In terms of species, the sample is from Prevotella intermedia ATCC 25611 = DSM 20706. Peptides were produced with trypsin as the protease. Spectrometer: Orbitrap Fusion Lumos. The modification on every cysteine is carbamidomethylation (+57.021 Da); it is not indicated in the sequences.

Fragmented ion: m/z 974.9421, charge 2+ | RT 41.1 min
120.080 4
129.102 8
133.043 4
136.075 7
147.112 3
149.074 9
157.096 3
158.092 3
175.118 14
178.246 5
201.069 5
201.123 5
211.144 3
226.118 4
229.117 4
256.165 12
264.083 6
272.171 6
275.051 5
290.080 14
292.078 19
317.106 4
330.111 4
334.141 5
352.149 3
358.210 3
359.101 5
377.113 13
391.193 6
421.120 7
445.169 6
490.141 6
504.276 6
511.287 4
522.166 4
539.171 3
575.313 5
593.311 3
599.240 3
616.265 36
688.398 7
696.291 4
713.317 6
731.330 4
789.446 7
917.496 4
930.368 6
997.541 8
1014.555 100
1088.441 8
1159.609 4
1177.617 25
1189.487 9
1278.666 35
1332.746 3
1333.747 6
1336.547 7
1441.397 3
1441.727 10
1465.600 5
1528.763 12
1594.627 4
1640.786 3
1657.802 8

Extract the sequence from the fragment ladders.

With a charge of 2+, the precursor at m/z 974.9421 amounts to 1947.870 Da as a neutral molecule.

The y series is read from the C-terminus and starts from water plus a proton (19.018):
y1 175.118: +156.100 = R
y3 391.193: +216.075 = a gap consistent with D + T, or E + S
y4 504.276: +113.083 = L/I
y5 575.313: +71.037 = A
y6 688.398: +113.085 = L/I
y7 789.446: +101.048 = T
y8 917.496: +128.050 = Q
y9 1014.555: +97.059 = P
y10 1177.617: +163.062 = Y
y11 1278.666: +101.049 = T
y12 1441.727: +163.061 = Y
y13 1528.763: +87.036 = S
y14 1657.802: +129.039 = E
Beyond the last y ion, up to the whole peptide (MH+): 291.07 = a gap consistent with C(+57.02) + M

The b ions, taken from the N-terminus, build up from a proton (1.007):
b2 292.078: +291.071 = a gap consistent with C(+57.02) + M
b3 421.120: +129.042 = E

That gives (291.071 Da)ESYTYPQTLAL(216.075 Da)R; these steps do not settle the rest. L stands for leucine or isoleucine, which have the same mass.

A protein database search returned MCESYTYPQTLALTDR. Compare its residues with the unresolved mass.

Gap 291.071 -> MC[+57.0215] (291.071)
Gap 216.075 -> TD (216.075)
Total: 1947.871 Da calculated, 1947.870 Da from the precursor.

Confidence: 99%
Fragment ions: 1014.56 [y9]; 1278.67 [y11]; 1177.62 [y10]; 292.08 [b2]; 175.12 [y1]; 290.08 [CE internal]; 377.11 [CES internal]; 1528.76 [y13]; 1441.73 [y12]; 1657.80 [y14]; 421.12 [b3]; 136.08 [imm(Y)]; 789.45 [y7]; 688.40 [y6]; 391.19 [y3]; 490.14 [b4-H2O]; 504.28 [y4]; 264.08 [a2]; 359.10 [CES-H2O internal]; 334.14 [SYT-H2O internal]; 575.31 [y5]; 917.50 [y8]; 1159.61 [y10-H2O]; 226.12 [PQ internal]; 133.04 [imm(C(cam))]; 511.29 [PQTLA internal]; 158.09 [y1-NH3]; 1640.79 [y14-NH3]; 352.15 [SYT internal]